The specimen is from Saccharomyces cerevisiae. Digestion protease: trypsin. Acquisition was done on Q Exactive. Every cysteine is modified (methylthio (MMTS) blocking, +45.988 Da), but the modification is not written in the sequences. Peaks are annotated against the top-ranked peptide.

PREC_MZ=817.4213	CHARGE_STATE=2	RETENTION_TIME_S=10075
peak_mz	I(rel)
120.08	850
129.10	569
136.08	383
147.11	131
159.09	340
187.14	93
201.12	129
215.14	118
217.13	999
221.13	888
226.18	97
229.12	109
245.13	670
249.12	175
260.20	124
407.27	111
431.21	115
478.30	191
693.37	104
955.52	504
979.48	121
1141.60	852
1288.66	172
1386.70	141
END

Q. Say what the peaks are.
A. y1 +K = 147.11; y2 +L = 260.20; y3 +F = 407.27; y4 +A = 478.30; y8 = 955.52; y9 +W = 1141.60; y10 +F = 1288.66; y11 2+ +P = 693.37; b2 +TF = 249.12; y1-H2O = 129.10; a2 = 221.13; internal FP-CO = 217.13; internal FP = 245.13; internal PFW = 431.21; immonium F = 120.08; immonium Y = 136.08; immonium W = 159.09

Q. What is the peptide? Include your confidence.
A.
* TFPFWSNYLAFLK: 99%

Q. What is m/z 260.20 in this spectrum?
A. The peak at m/z 260.20 is y2: the last 2 residues (LK), charge 1+.

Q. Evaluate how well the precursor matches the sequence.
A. m/z calculated: 817.4243. Resulting error: -3.7 ppm.

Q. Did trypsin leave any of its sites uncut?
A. It has none.